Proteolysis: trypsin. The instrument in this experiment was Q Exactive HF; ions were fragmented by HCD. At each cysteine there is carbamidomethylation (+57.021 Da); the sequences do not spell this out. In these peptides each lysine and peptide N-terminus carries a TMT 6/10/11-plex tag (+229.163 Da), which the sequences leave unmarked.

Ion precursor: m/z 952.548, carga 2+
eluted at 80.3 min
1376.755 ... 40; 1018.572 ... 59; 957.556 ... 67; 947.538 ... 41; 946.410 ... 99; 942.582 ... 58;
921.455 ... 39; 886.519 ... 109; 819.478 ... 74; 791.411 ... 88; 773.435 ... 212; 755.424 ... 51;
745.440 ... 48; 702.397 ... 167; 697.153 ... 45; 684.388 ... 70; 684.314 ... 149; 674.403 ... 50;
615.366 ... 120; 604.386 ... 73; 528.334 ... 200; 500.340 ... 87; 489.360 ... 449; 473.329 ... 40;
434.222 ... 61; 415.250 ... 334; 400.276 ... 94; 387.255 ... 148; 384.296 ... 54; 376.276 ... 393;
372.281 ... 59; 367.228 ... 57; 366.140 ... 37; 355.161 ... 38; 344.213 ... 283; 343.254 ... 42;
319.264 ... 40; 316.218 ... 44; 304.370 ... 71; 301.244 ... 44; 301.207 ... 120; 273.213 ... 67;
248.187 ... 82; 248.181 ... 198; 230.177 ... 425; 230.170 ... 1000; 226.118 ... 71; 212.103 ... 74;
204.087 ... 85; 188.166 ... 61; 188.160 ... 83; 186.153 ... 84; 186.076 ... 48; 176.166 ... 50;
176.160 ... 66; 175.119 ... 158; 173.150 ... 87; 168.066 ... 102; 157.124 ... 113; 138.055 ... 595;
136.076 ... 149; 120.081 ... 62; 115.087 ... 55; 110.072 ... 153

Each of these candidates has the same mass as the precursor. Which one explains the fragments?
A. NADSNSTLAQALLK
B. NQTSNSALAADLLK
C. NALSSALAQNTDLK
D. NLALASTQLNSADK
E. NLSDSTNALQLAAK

Pick C, NALSSALAQNTDLK. Number of matched b and y ions: 4 for A, 3 for B, 15 for C, 4 for D and 2 for E.

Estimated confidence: confident
Labelled peaks:
  230.170 tag ion
  316.218 a1
  344.213 b1
  376.276 y1
  387.255 a2
  415.250 b2
  489.360 y2
  500.340 a3
  528.334 b3
  604.386 y3
  615.366 b4
  674.403 a5
  684.388 b5-H2O
  702.397 b5
  745.440 a6
  755.424 b6-H2O
  773.435 b6
  819.478 y5
  886.519 b7
  947.538 y6
  957.556 b8
  1018.572 y7
  1376.755 y11